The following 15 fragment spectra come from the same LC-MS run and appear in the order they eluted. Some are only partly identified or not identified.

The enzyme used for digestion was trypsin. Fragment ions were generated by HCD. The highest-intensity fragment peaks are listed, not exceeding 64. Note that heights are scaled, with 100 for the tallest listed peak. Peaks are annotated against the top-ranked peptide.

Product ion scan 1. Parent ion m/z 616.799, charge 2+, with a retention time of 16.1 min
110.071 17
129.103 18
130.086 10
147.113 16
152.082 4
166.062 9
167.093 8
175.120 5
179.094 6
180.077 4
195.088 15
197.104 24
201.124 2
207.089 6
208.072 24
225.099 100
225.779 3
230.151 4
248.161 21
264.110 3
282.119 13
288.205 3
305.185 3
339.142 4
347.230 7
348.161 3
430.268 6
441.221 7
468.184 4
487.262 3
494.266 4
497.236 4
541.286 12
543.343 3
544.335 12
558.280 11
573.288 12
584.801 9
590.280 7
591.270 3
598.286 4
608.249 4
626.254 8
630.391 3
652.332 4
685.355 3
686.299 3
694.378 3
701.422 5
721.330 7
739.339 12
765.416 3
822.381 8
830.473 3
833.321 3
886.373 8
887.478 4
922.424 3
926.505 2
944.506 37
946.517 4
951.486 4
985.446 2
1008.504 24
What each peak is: 147.113 (y1); 248.161 (y2); 347.230 (y3); 494.266 (y4); 694.378 (y6); 765.416 (y7); 951.486 (y9); 1008.504 (y10); 573.288 (y11^2); 225.099 (b2); 282.119 (b3); 339.142 (b4); 468.184 (b5); 626.254 (b7); 739.339 (b8); 886.373 (b9); 985.446 (b10); 129.103 (y1-H2O); 130.086 (y1-NH3); 230.151 (y2-H2O); 430.268 (y4-CH4SO); 701.422 (y7-CH4SO); 944.506 (y10-CH4SO); 541.286 (y11-CH4SO^2); 207.089 (b2-H2O); 264.110 (b3-H2O); 608.249 (b7-H2O); 721.330 (b8-H2O); 822.381 (b9-CH4SO); 197.104 (a2); 584.801 (parent-CH4SO^2); 167.093 (int. HG-CO); 195.088 (int. HG); 201.124 (int. SL); 348.161 (int. SLM[Oxidation]); 110.071 (immonium H)
Best match: SHGGEASLM[Oxidation]VTK
Estimated probability: 50%
Close rivals: SHGGEASIM[Oxidation]VTK [50%]

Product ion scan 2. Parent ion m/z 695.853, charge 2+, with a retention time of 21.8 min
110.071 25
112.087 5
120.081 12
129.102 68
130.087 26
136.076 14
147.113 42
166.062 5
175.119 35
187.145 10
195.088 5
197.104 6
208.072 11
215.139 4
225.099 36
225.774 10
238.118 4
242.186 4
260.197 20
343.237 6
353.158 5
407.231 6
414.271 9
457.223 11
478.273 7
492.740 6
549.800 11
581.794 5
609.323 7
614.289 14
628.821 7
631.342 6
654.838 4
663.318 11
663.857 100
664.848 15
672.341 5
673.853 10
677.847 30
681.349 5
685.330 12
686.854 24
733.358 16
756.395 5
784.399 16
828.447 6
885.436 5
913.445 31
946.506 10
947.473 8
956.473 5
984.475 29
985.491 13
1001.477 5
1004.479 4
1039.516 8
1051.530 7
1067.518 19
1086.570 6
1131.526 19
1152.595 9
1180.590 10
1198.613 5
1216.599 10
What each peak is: 147.113 (y1); 260.197 (y2); 407.231 (y3); 478.273 (y4); 581.794 (y10^2); 614.289 (b5); 685.330 (b6); 784.399 (b7); 913.445 (b8); 457.223 (b8^2); 984.475 (b9); 492.740 (b9^2); 1131.526 (b10); 129.102 (y1-H2O); 130.087 (y1-NH3); 242.186 (y2-H2O); 343.237 (y3-CH4SO); 414.271 (y4-CH4SO); 828.447 (y8-CH4SO); 549.800 (y10-CH4SO^2); 1067.518 (b10-CH4SO); 1180.590 (b11-CH4SO); 663.857 (parent-CH4SO^2); 686.854 (parent-H2O^2); 112.087 (immonium R-NH3)
Best match: IDRNDAVEAM[Oxidation]LK
Estimated probability: 99%

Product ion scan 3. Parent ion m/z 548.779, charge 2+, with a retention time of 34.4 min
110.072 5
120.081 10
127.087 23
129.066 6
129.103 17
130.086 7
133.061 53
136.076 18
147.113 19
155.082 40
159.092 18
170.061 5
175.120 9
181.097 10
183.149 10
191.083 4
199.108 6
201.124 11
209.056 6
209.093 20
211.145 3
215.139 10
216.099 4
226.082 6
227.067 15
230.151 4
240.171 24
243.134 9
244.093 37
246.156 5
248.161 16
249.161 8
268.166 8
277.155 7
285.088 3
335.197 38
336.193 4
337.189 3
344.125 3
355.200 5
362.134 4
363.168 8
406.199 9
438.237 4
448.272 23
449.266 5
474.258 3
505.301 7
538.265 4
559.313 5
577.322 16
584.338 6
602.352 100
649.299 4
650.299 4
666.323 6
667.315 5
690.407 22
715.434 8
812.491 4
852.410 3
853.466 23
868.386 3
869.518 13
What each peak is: 147.113 (y1); 248.161 (y2); 335.197 (y3); 448.272 (y4); 577.322 (y5); 690.407 (y6); 853.466 (y7); 244.093 (b2); 129.103 (y1-H2O); 130.086 (y1-NH3); 230.151 (y2-H2O); 559.313 (y5-H2O); 337.189 (y6-NH3^2); 226.082 (b2-H2O); 227.067 (b2-NH3); 216.099 (a2); 406.199 (int. YLE); 136.076 (immonium Y)
Best match: DQYLEISTK
Estimated probability: 99%

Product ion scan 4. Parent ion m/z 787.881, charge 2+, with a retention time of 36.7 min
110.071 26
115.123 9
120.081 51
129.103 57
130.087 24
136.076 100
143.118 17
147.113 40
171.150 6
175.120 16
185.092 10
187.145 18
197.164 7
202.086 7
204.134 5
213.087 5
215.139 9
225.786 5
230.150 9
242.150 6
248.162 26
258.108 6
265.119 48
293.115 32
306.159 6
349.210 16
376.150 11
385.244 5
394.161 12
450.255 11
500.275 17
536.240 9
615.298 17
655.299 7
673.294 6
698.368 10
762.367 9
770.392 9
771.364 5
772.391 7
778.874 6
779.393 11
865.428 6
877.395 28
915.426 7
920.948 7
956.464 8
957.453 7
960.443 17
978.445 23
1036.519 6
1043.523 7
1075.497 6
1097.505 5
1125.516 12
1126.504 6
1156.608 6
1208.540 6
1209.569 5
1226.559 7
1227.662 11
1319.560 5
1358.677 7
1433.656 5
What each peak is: 147.113 (y1); 248.162 (y2); 349.210 (y3); 450.255 (y4); 698.368 (y6); 615.298 (b5); 762.367 (b6); 877.395 (b7); 978.445 (b8); 1125.516 (b9); 1226.559 (b10); 129.103 (y1-H2O); 130.087 (y1-NH3); 230.150 (y2-H2O); 960.443 (b8-H2O); 1208.540 (b10-H2O); 655.299 (b11-H2O^2); 778.874 (parent-H2O^2); 120.081 (immonium F)
Best match: KLEDEFDTFTTTK
Estimated probability: 95%

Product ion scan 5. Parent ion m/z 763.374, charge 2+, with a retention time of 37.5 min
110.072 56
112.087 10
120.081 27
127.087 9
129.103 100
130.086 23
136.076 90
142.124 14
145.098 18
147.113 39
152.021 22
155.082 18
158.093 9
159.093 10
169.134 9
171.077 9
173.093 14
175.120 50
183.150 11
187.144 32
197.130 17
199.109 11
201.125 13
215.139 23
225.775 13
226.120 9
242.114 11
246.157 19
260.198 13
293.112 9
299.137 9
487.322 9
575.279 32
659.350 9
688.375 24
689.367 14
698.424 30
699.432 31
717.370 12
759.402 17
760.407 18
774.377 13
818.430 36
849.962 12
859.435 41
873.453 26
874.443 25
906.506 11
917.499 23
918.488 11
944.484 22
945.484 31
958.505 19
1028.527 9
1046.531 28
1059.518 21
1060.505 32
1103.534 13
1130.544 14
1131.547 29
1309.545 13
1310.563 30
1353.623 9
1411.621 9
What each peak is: 147.113 (y1); 260.198 (y2); 487.322 (y4); 717.370 (y6); 818.430 (y7); 917.499 (y8); 1046.531 (y9); 173.093 (b2); 129.103 (y1-H2O); 130.086 (y1-NH3); 1028.527 (y9-H2O); 155.082 (b2-H2O); 242.114 (b3-H2O); 299.137 (b4-H2O); 145.098 (a2); 136.076 (immonium Y)
Best match: ATSGYEVTDDNILK
Estimated probability: 99%

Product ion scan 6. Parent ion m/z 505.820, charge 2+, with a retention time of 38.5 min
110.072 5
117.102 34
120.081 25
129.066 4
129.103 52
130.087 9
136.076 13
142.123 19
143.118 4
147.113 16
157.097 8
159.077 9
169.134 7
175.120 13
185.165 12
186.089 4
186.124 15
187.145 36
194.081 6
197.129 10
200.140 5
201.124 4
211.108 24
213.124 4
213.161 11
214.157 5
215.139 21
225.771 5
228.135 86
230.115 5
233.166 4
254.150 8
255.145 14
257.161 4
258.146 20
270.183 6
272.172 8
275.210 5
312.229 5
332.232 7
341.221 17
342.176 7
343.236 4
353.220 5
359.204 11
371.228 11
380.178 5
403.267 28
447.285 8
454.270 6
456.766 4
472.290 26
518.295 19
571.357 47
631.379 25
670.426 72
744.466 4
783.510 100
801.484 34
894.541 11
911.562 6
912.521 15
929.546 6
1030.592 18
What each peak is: 175.120 (y1); 272.172 (y2); 359.204 (y3); 472.290 (y4); 571.357 (y5); 670.426 (y6); 783.510 (y7); 911.562 (y8); 228.135 (b2); 341.221 (b3); 255.145 (y2-NH3); 342.176 (y3-NH3); 894.541 (y8-NH3); 447.285 (y8-H2O^2); 211.108 (b2-NH3); 200.140 (a2); 185.165 (int. IV-CO); 201.124 (int. IS); 213.161 (int. IV); 312.229 (int. IVV)
Best match: VQIVVISPR
Estimated probability: 99%

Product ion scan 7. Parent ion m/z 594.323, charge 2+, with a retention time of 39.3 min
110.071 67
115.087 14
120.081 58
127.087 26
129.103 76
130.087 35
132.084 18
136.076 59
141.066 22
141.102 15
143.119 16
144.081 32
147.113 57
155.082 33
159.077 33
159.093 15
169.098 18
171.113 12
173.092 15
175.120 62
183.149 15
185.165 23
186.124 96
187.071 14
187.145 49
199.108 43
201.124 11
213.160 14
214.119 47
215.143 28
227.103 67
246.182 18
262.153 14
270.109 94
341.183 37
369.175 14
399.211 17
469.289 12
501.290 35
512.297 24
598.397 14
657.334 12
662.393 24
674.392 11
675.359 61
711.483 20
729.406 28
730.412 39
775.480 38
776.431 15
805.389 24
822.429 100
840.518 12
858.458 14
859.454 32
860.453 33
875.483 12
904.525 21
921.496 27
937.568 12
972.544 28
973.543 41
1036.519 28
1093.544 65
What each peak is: 147.113 (y1); 246.182 (y2); 662.393 (y6); 775.480 (y7); 904.525 (y8); 501.290 (y9^2); 187.071 (b2); 129.103 (y1-H2O); 130.087 (y1-NH3); 598.397 (y6-CH4SO); 711.483 (y7-CH4SO); 840.518 (y8-CH4SO); 937.568 (y9-CH4SO); 469.289 (y9-CH4SO^2); 159.077 (a2)
Best match: GEPEIGM[Oxidation]LVVK
Estimated probability: 90%

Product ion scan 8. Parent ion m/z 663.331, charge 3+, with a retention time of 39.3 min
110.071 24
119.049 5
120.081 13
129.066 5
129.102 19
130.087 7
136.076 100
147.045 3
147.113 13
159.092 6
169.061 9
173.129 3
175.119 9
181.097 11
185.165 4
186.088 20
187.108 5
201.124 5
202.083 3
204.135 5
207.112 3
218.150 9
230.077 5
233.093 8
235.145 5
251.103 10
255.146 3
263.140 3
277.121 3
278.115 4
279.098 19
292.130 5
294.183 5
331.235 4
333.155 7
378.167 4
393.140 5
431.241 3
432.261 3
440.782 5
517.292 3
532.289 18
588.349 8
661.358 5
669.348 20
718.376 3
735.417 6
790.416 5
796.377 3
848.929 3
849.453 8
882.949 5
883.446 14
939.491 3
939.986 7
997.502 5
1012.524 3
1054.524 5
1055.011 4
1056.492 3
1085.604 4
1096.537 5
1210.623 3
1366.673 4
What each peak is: 147.113 (y1); 218.150 (y2); 331.235 (y3); 848.929 (y14^2); 292.130 (b2); 129.102 (y1-H2O); 130.087 (y1-NH3); 201.124 (y2-NH3); 718.376 (y6-NH3); 120.081 (immonium F); 136.076 (immonium Y)
Best match: YQEFVVDSEREQFIAK
Estimated probability: 90%

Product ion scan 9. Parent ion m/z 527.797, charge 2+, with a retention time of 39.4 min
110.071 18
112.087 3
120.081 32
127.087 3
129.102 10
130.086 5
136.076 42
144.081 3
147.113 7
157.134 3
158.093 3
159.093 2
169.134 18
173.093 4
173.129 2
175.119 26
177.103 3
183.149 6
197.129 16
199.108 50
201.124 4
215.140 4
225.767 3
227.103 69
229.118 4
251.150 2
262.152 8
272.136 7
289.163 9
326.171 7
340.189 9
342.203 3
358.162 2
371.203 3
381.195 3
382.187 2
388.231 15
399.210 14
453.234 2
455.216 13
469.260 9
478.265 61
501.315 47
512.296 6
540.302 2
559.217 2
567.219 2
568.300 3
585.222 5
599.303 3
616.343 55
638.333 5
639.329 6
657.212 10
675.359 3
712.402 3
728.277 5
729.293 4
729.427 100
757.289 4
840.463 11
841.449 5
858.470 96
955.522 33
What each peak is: 175.119 (y1); 289.163 (y2); 388.231 (y3); 501.315 (y4); 616.343 (y5); 729.427 (y6); 858.470 (y7); 955.522 (y8); 478.265 (y8^2); 197.129 (b2); 326.171 (b3); 158.093 (y1-NH3); 272.136 (y2-NH3); 371.203 (y3-NH3); 712.402 (y6-NH3); 840.463 (y7-H2O); 841.449 (y7-NH3); 469.260 (y8-H2O^2); 169.134 (a2); 199.108 (int. PE-CO); 201.124 (int. LD-CO); 227.103 (int. PE); 229.118 (int. LD); 340.189 (int. PEL); 342.203 (int. LDL); 358.162 (int. ELD); 455.216 (int. PELD); 568.300 (int. PELDL); 112.087 (immonium R-NH3)
Best match: VPELDLVNR
Estimated probability: 99%

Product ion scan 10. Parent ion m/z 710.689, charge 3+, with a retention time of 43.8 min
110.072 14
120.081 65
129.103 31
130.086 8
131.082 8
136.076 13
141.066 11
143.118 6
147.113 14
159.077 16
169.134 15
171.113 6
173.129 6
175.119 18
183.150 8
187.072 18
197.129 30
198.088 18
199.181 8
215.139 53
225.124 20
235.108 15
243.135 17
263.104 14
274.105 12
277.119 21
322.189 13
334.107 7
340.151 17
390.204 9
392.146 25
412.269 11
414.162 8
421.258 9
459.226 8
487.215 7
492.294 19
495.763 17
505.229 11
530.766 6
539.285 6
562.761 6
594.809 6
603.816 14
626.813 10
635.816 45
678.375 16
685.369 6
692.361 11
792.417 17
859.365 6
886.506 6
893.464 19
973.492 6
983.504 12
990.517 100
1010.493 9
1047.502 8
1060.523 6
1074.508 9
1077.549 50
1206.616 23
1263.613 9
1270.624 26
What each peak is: 147.113 (y1); 412.269 (y3); 685.369 (y6); 1074.508 (y9); 1270.624 (y11); 635.816 (y11^2); 692.361 (y12^2); 243.135 (b2); 505.229 (b4); 129.103 (y1-H2O); 130.086 (y1-NH3); 603.816 (y11-CH4SO^2); 626.813 (y11-H2O^2); 225.124 (b2-H2O); 340.151 (b3-H2O); 487.215 (b4-H2O); 215.139 (a2); 274.105 (int. TGD); 390.204 (int. FEL); 392.146 (int. DFE); 110.072 (immonium H); 120.081 (immonium F)
Best match: ELDFELLPVNM[Oxidation]QTGDHKK
Estimated probability: 90%
Probably mixed in: GTGESPTNWAVFR/2 at m/z 711.34, with 159.077 (b2); 175.119 (y1); 322.189 (y2); 421.258 (y3); 492.294 (y4); 678.375 (y5); 792.417 (y6); 893.464 (y7); 990.517 (y8); 1077.549 (y9); 1263.613 (y11)

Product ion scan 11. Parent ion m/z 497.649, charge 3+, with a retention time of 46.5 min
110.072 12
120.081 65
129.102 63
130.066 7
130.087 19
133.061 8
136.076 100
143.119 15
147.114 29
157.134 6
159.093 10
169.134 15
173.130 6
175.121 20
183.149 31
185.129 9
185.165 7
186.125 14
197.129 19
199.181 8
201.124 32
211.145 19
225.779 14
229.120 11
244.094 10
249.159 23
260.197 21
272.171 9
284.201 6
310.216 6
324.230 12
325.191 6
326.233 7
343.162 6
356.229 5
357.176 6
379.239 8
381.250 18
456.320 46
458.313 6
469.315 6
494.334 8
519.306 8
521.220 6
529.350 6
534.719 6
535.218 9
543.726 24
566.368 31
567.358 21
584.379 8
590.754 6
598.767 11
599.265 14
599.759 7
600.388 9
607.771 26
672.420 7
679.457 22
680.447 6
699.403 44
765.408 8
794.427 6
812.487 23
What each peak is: 147.114 (y1); 260.197 (y2); 456.320 (y4); 584.379 (y5); 699.403 (y6); 812.487 (y7); 186.125 (b2); 566.368 (b6); 679.457 (b7); 129.102 (y1-H2O); 130.087 (y1-NH3); 567.358 (y5-NH3); 379.239 (b4-NH3); 310.216 (int. PVL); 324.230 (int. PIL); 325.191 (int. QPV); 357.176 (int. IDQ); 381.250 (int. PILG); 494.334 (int. PILGI)
Best match: GKPILGIIDQPVLK
Estimated probability: 99%

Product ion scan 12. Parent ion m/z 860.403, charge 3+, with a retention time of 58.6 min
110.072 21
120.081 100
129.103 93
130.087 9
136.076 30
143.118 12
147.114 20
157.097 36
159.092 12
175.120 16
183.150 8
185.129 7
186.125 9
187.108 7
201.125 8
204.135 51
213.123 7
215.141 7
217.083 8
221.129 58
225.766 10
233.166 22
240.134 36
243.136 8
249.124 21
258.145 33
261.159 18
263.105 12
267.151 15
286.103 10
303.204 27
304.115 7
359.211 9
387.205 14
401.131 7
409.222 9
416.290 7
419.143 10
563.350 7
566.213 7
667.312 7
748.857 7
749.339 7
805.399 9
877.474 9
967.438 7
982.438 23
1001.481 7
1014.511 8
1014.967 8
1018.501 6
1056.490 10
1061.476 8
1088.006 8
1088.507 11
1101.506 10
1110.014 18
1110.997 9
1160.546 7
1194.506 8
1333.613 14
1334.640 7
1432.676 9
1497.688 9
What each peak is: 147.114 (y1); 204.135 (y2); 303.204 (y3); 416.290 (y4); 563.350 (y5); 877.474 (y8); 1333.613 (y12); 748.857 (y13^2); 805.399 (y14^2); 1088.006 (y19^2); 157.097 (b2); 258.145 (b3); 667.312 (b6); 130.087 (y1-NH3); 186.125 (y2-H2O); 187.108 (y2-NH3); 240.134 (b3-H2O); 387.205 (b4-H2O); 129.103 (a2); 201.125 (int. VT); 217.083 (int. DT); 221.129 (int. TF-CO); 233.166 (int. FL-CO); 249.124 (int. TF); 261.159 (int. FL); 263.105 (int. FD); 286.103 (int. DTS-H2O); 304.115 (int. DTS); 419.143 (int. DTSD); 110.072 (immonium H); 120.081 (immonium F); 136.076 (immonium Y); 1088.507 (y19^2 isotope)
Best match: GVTFFDTSDIYGM[Oxidation]DHANEFLVGK
Estimated probability: 90%

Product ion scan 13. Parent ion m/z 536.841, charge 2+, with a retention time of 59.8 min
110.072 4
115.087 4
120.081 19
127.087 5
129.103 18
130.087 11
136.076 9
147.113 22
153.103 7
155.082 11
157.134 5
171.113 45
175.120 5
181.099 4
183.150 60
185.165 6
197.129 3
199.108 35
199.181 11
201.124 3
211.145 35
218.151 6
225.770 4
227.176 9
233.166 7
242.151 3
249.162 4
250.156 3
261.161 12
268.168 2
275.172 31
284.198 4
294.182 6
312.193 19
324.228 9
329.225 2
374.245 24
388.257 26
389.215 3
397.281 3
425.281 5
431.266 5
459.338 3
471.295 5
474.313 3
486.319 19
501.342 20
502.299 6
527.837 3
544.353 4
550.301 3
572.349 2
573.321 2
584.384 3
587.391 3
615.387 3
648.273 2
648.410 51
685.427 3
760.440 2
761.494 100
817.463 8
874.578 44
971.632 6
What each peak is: 147.113 (y1); 218.151 (y2); 275.172 (y3); 388.257 (y4); 501.342 (y5); 648.410 (y6); 761.494 (y7); 874.578 (y8); 971.632 (y9); 486.319 (y9^2); 199.108 (b2); 312.193 (b3); 425.281 (b4); 572.349 (b5); 685.427 (b6); 129.103 (y1-H2O); 130.087 (y1-NH3); 201.124 (y2-NH3); 181.099 (b2-H2O); 294.182 (b3-H2O); 171.113 (a2); 284.198 (a3); 397.281 (a4); 544.353 (a5); 527.837 (parent-H2O^2); 183.150 (int. PI-CO); 199.181 (int. IL-CO); 211.145 (int. PI); 227.176 (int. IL); 233.166 (int. LF-CO); 242.151 (int. LGA); 261.161 (int. LF); 324.228 (int. PIL); 374.245 (int. ILF); 431.266 (int. FLLG); 471.295 (int. PILF); 584.384 (int. PILFL); 120.081 (immonium F)
Best match: TPILFLLGAK
Estimated probability: 99%

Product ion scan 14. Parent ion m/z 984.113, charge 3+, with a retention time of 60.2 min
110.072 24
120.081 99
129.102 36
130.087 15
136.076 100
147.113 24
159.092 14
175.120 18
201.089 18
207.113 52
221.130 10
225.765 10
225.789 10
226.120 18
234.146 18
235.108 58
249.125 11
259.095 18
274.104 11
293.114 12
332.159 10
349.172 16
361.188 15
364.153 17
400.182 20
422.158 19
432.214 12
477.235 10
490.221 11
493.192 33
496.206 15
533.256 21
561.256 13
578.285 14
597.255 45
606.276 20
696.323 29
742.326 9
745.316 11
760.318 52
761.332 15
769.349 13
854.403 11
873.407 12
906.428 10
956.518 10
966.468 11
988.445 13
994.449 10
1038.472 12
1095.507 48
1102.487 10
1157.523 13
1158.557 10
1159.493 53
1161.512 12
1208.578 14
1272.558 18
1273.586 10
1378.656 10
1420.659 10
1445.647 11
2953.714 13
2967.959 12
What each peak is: 147.113 (y1); 234.146 (y2); 349.172 (y3); 496.206 (y4); 597.255 (y5); 760.318 (y6); 873.407 (y7); 988.445 (y8); 1102.487 (y9); 1159.493 (y10); 1272.558 (y11); 235.108 (b2); 364.153 (b3); 493.192 (b4); 606.276 (b5); 769.349 (b6); 994.449 (b9); 1157.523 (b10); 129.102 (y1-H2O); 130.087 (y1-NH3); 533.256 (y5-CH4SO); 696.323 (y6-CH4SO); 1038.472 (y9-CH4SO); 1208.578 (y11-CH4SO); 207.113 (a2); 578.285 (a5); 221.130 (int. TF-CO); 226.120 (int. GPA); 249.125 (int. TF); 259.095 (int. EE); 274.104 (int. SGE); 293.114 (int. YE); 332.159 (int. PAY); 400.182 (int. LGND); 422.158 (int. YEE); 120.081 (immonium F); 136.076 (immonium Y)
Best match: AYEELYGPAYSGETFLGNDIYTM[Oxidation]DSK
Estimated probability: 90%

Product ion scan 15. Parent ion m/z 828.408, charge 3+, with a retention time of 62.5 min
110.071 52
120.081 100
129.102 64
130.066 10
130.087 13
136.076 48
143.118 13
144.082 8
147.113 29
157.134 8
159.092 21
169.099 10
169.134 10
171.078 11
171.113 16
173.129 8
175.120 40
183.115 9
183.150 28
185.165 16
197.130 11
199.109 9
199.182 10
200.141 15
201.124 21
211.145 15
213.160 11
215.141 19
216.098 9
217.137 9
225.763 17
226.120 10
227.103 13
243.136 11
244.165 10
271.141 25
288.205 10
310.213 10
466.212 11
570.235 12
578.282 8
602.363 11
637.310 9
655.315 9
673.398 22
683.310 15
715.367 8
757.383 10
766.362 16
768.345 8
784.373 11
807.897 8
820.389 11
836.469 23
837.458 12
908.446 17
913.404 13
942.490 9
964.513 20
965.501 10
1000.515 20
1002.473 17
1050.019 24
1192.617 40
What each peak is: 175.120 (y1); 288.205 (y2); 602.363 (y6); 673.398 (y7); 836.469 (y8); 964.513 (y9); 1192.617 (y11); 570.235 (b5); 683.310 (b6); 784.373 (b7); 466.212 (b8^2); 1002.473 (b9); 766.362 (b7-H2O); 913.404 (b8-H2O); 171.113 (int. TP-CO); 197.130 (int. LT-H2O); 199.109 (int. TP); 215.141 (int. LT); 110.071 (immonium H); 120.081 (immonium F); 136.076 (immonium Y)
Best match: [Gln->pyro-Glu]-QAHSYLTFATSTPMQYAAATALR
Estimated probability: 99%